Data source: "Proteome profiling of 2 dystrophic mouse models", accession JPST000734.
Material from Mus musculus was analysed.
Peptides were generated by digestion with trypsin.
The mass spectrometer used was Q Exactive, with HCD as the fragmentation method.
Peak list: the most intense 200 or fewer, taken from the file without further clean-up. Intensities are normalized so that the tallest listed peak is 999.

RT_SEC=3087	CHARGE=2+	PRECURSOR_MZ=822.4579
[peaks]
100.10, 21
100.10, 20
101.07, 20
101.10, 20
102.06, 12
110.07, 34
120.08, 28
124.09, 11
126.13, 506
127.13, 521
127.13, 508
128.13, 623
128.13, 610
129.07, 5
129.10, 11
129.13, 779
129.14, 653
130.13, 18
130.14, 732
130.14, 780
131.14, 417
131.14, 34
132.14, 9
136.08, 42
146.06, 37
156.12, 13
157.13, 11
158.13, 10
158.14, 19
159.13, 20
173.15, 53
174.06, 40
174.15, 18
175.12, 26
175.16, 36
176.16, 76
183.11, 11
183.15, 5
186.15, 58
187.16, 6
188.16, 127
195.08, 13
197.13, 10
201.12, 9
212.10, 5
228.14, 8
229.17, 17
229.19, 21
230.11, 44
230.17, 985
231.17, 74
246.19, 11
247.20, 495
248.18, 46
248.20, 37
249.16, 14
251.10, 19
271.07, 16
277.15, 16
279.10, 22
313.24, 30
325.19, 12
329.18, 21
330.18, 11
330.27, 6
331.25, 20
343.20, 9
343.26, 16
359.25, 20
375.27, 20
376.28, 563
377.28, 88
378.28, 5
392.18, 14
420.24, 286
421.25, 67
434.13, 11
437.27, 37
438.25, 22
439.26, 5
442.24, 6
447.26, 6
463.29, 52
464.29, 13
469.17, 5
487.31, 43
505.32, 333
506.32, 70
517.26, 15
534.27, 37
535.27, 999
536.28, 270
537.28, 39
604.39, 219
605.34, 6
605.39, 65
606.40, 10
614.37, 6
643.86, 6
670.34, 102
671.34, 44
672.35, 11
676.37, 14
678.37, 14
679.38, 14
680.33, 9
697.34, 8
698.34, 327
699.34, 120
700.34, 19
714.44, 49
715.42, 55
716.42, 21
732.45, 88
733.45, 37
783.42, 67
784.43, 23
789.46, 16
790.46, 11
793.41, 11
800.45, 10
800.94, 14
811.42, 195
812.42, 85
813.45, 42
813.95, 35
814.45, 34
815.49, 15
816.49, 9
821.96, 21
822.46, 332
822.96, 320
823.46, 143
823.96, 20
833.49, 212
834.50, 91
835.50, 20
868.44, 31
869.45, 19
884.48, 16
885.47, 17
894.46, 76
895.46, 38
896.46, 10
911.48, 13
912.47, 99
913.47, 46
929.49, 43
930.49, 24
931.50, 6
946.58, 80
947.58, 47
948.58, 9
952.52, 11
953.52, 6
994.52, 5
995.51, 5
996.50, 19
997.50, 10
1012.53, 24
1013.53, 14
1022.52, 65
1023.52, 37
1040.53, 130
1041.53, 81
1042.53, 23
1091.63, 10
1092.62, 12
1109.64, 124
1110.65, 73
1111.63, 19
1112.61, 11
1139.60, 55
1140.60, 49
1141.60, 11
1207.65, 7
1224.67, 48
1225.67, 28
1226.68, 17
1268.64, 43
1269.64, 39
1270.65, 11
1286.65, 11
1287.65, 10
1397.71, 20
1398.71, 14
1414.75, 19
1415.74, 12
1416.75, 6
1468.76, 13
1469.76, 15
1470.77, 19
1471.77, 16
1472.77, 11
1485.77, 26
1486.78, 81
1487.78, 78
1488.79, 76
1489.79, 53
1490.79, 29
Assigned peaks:
| m/z | ion |
|---|---|
| 535.27 | b2 |
| 230.17 | cleaved tag |
| 130.14 | reporter |
| 129.13 | reporter |
| 130.14 | reporter |
| 129.14 | reporter |
| 128.13 | reporter |
| 128.13 | reporter |
| 376.28 | y1 |
| 127.13 | reporter |
| 127.13 | reporter |
| 126.13 | reporter |
| 131.14 | reporter |
| 505.32 | y2 |
| 822.46 | parent++ |
| 698.34 | b3 |
| 822.96 | parent++ isotope |
| 420.24 | b1 |
| 536.28 | b2 isotope |
| 604.39 | y3 |
| 833.49 | y5 |
| 811.42 | b4 |
| 823.46 | parent++ 2nd isotope |
| 1040.53 | b6 |
| 1109.64 | y7 |
| 699.34 | b3 isotope |
| 670.34 | a3 |
| 912.47 | b5 |
| 834.50 | y5 isotope |
| 377.28 | y1 isotope |
| 732.45 | y4 |
| 812.42 | b4 isotope |
| 1041.53 | b6 isotope |
| 946.58 | y6 |
| 894.46 | b5-H2O |
| 231.17 | cleaved tag isotope |
| 1110.65 | y7 isotope |
| 506.32 | y2 isotope |
| 783.42 | a4 |
| 421.25 | b1 isotope |
| 1022.52 | b6-H2O |
| 605.39 | y3 isotope |
| 715.42 | y4-NH3 |
| 1139.60 | b7 |
| 1140.60 | b7 isotope |
| 714.44 | y4-H2O |
| 1224.67 | y8 |
| 947.58 | y6 isotope |
| 913.47 | b5 isotope |
| 671.34 | a3 isotope |
| 230.11 | int TQ |
| 1268.64 | b8 |
| 487.31 | y2-H2O |
| 136.08 | imm. Y |
| 813.45 | parent-H2O++ |
| 537.28 | b2 2nd isotope |
| 1269.64 | b8 isotope |
| 895.46 | b5-H2O isotope |
| 1023.52 | b6-H2O isotope |
| 733.45 | y4 isotope |
| 813.95 | parent-H2O++ isotope |
| 131.14 | reporter |
| 814.45 | parent-H2O++ 2nd isotope |
| 1225.67 | y8 isotope |
| 1012.53 | a6 |
| 784.43 | a4 isotope |
| 1042.53 | b6 2nd isotope |
| 279.10 | int DY |
| 716.42 | y4-NH3 isotope |
| 329.18 | int TQV |
| 823.96 | parent++ 3rd isotope |
| 359.25 | y1-NH3 |
| 101.07 | imm. Q |
| 835.50 | y5 2nd isotope |
| 251.10 | int DY-CO |
| 700.34 | b3 2nd isotope |
| 130.13 | reporter |
| 1226.68 | y8 2nd isotope |
| 884.48 | a5 |
| 277.15 | int YL |
| 815.49 | y5-H2O |
| 517.26 | b2-H2O |
| 1013.53 | a6 isotope |
| 392.18 | int DYL |
| 249.16 | int YL-CO |
| 102.06 | imm. E |
| 1092.62 | y7-NH3 |
| 325.19 | int LTQ-H2O |
| 1141.60 | b7 2nd isotope |
| 672.35 | a3 2nd isotope |
| 330.18 | int TQV isotope |
| 1270.65 | b8 2nd isotope |
| 793.41 | b4-H2O |
| 606.40 | y3 2nd isotope |
| 896.46 | b5-H2O 2nd isotope |
| 1091.63 | y7-H2O |
| 132.14 | reporter isotope |
| 680.33 | b3-H2O |
| 343.20 | int LTQ |
| 948.58 | y6 2nd isotope |
| 816.49 | y5-H2O isotope |
| 228.14 | int QV |
| 1207.65 | y8-NH3 |
| 212.10 | int TQ-H2O |
| 378.28 | y1 2nd isotope |
Proposed peptide: (tmt)-W(kyn)DYLTQVEK(tmt)
Confidence: strong
Bond coverage: 8 of 8 | Organism: Mus musculus | Neutral mass: 1642.901 Da